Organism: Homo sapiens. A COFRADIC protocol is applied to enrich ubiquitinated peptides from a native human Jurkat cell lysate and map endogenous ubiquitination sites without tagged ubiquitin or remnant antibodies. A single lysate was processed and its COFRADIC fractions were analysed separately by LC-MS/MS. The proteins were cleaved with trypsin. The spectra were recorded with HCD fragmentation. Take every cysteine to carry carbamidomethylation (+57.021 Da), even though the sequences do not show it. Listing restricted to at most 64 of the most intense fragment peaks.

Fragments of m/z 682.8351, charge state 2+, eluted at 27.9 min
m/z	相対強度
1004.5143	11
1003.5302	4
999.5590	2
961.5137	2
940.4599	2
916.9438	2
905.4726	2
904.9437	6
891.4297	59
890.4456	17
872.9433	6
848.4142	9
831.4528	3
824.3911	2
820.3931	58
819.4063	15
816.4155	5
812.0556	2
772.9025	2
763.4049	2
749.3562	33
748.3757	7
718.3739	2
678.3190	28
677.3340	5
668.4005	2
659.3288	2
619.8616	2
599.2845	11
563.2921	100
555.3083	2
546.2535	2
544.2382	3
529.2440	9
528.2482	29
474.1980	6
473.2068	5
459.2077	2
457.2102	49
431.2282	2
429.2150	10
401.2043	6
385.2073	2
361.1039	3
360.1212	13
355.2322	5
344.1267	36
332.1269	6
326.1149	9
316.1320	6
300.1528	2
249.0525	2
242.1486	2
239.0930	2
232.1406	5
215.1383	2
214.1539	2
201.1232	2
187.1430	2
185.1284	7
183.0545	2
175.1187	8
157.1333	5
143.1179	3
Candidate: CSILAAAN(+0.98)PAYGR - 99%
Mods: deamidation on N8 | Molecular formula: C58H93N17O19S | Protein match: DNA replication licensing factor MCM7 (MCM7, P33993) | Protein positions: 482-494 | Organism: Homo sapiens | Neutral mass: 1363.656 Da | Order taken from the database: C1-I3, P9-Y11
Identified fragments: int(LA-CO) = 157.1333; y1 = 175.1187; int(LA) = 185.1284; int(SI) = 201.1232; y2 = 232.1406; y5 = 563.2921; y6 = 678.3190; y7 = 749.3562; y8 = 820.3931; y9 = 891.4297; y10 = 1004.5143